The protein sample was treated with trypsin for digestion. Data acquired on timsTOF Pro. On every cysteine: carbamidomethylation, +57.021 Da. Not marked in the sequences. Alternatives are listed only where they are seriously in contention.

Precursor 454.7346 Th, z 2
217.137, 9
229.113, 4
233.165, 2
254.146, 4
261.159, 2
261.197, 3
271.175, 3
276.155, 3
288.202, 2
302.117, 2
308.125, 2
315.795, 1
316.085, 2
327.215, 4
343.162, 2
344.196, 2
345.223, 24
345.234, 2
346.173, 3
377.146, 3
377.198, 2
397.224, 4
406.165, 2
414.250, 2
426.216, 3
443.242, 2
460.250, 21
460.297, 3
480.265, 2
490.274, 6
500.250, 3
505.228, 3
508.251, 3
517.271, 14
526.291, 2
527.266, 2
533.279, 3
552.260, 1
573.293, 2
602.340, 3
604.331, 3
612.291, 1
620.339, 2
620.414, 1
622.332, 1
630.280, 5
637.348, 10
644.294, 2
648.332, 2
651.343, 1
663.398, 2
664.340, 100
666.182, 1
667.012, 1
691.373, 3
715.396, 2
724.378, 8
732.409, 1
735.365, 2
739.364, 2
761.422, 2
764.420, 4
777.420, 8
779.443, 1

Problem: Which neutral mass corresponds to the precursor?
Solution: 907.455 Da, the result of (m/z minus 1.00728) times 2.

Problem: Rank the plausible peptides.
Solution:
1) MIFGN(+0.98)GLR - 0.99

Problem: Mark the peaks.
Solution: 217.137: a2; 233.165: internal IF-CO; 261.159: internal IF; 271.175: y2-NH3; 288.202: y2; 327.215: y3-H2O; 343.162: internal GN(+0.98)GL; 345.223: y3; 377.146: internal FGN(+0.98)G; 460.250: y4; 500.250: y5-NH3; 517.271: y5; 664.340: y6; 777.420: y7